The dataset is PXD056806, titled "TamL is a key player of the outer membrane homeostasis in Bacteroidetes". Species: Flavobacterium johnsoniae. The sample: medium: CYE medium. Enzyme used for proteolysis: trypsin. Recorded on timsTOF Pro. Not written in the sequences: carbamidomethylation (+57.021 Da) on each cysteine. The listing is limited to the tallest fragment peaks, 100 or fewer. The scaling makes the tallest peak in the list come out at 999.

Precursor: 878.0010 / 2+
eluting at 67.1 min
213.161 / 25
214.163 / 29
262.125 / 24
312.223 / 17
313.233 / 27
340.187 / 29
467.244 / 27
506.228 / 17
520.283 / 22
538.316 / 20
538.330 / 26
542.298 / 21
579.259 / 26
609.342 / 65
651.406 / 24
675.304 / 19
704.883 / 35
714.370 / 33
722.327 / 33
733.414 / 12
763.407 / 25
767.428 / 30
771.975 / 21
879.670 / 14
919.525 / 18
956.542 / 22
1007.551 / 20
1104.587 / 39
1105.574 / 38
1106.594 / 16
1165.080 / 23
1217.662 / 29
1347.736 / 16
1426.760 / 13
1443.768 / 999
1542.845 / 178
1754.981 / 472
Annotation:
1443.77  y13
1542.85  y14
609.34  y11++
1104.59  y10
340.19  internal PEI
1217.66  y11
538.33  b5
763.41  y14-NH3++
213.16  b2
651.41  b6
919.53  y8
312.22  b3
1426.76  y13-NH3
733.41  y6
Sequence: LVVPEINASVLTKEDK
Confidence: 90%
Calculated monoisotopic mass: 1753.9826 Da
Error: +2.8 ppm
Explained intensity: 60%
Bond coverage: 6 of 15
Taxon: Flavobacterium johnsoniae